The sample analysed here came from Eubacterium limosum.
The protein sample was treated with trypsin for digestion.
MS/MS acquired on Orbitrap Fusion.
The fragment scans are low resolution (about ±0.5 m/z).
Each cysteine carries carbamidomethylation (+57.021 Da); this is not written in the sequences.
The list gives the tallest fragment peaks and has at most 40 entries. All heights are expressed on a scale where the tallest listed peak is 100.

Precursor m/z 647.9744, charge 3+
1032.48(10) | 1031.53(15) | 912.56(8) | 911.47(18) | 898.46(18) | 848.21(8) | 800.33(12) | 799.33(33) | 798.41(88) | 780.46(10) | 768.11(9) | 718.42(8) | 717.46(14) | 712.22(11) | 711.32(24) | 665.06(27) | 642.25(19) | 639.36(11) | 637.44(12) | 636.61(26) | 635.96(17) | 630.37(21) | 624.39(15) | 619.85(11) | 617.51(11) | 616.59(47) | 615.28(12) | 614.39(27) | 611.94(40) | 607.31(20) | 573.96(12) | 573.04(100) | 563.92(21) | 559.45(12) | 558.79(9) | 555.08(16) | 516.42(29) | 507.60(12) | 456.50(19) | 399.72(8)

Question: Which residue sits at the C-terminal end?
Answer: It is lysine (K).

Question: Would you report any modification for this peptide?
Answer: None to report.

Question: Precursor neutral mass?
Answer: First m/z − 1.00728, then × 3: 1940.901 Da.

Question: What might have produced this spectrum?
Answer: NKEEITTSQISSDTCTK
Confidence in the match: 99%

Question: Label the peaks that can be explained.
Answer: {"b10 2+": 573.04, "y7": 798.41, "b11 2+": 616.59, "y7 13C": 799.33, "b9 2+": 516.42, "b5 or y11 2+": 614.39, "y12 2+": 665.06, "y6": 711.32, "y10 2+ or b10-H2O 2+": 563.92, "y5-NH3 or b11-H2O 2+": 607.31, "parent-H2O 3+": 642.25, "y8 2+": 456.50, "b16 2+": 898.46, "y8": 911.47, "b9": 1031.53, "y5": 624.39, "b13 2+": 717.46, "y6 13C": 712.22, "b9 13C": 1032.48, "b14 2+": 768.11, "b15 2+": 848.21, "y7 2+": 399.72, "y8 13C": 912.56}

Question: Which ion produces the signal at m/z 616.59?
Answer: That peak, m/z 616.59, is b11 2+: the first 11 residues (NKEEITTSQIS), charge 2+.

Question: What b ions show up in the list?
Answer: b9, b10, b11, b13, b14, b15 and b16.

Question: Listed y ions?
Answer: y5, y6, y7, y8 and y12.